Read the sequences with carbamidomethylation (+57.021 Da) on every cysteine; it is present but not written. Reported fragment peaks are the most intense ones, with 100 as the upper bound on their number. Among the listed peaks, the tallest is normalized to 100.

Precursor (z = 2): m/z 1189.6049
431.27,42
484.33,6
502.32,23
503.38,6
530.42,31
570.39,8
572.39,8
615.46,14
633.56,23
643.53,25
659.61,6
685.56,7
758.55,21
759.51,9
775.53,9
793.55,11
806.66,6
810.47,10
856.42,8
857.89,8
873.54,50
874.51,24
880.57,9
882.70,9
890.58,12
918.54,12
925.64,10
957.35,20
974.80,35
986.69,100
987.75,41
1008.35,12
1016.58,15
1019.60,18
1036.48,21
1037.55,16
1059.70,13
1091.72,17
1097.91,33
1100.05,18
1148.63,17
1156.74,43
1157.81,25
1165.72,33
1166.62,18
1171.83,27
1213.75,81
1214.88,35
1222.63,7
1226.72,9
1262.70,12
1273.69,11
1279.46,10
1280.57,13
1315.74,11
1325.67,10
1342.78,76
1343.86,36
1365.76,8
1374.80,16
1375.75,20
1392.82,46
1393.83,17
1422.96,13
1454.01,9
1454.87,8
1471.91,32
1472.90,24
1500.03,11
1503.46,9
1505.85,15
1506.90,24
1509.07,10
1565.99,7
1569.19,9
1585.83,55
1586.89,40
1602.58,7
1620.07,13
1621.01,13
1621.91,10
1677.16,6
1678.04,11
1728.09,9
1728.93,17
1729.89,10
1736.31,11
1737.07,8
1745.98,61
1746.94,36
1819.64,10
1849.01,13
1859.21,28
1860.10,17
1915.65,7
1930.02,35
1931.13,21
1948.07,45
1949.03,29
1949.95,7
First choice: ALYTALCNEEGGIIDDLVIYK[Label:13C(6)15N(2)] (prob. 99%)
PTMs: a heavy SILAC label on K21
Chemical formula: C100[13C]6H168N22[15N]2O35S
Theoretical neutral mass: 2377.1967 Da
Matched intensity: 74%
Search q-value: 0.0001
Species: Staphylococcus aureus
Precursor neutral mass: 2377.195 Da
Assignments: [(986.69, "y8"), (1213.75, "y11"), (1342.78, "y12"), (1745.98, "y15"), (1585.83, "y14"), (873.54, "y7"), (1392.82, "b13"), (1948.07, "b18"), (1156.74, "y10"), (431.27, "y3"), (987.75, "y8 M+1"), (1586.89, "y14 M+1"), (1343.86, "y12 M+1"), (1746.94, "y15 M+1"), (1930.02, "y17"), (1214.88, "y11 M+1"), (1165.72, "b10"), (1097.91, "y19 2+"), (1471.91, "y13"), (530.42, "y4"), (1949.03, "b18 M+1"), (1859.21, "y16"), (1157.81, "y10 M+1"), (643.53, "y5"), (874.51, "y7 M+1"), (1472.90, "y13 M+1"), (633.56, "b6"), (502.32, "b5-H2O"), (1931.13, "y17 M+1"), (1036.48, "b9"), (758.55, "y6"), (1375.75, "b13-NH3"), (1019.60, "b9-NH3"), (1166.62, "b10 M+1"), (1148.63, "b10-NH3"), (1728.93, "y15-NH3"), (1393.83, "b13 M+1"), (1860.10, "y16 M+1"), (1374.80, "b13-H2O"), (1037.55, "b9 M+1"), (1505.85, "b14"), (615.46, "b6-H2O"), (1849.01, "b17"), (1262.70, "b12-NH3"), (890.58, "b8-NH3"), (793.55, "b7"), (1729.89, "y15-NH3 M+1"), (1279.46, "b12"), (759.51, "y6 M+1"), (775.53, "b7-H2O"), (856.42, "y7-NH3"), (1602.58, "b15-H2O"), (1222.63, "b11"), (503.38, "b5-H2O M+1")]

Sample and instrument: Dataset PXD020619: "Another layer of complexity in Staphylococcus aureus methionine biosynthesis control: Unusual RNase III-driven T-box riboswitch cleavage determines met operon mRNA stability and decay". Origin (species): Staphylococcus aureus subsp. aureus str. Newman. Conditions of this sample: strain: Newman; material: cells; medium: chemically defined medium without methionine; treatment: methionine addition after methionine deprivation; dose: 10 mM methionine. The peptides come from proteins digested with trypsin. Fragment masses are of low resolution, good to about 0.5 m/z.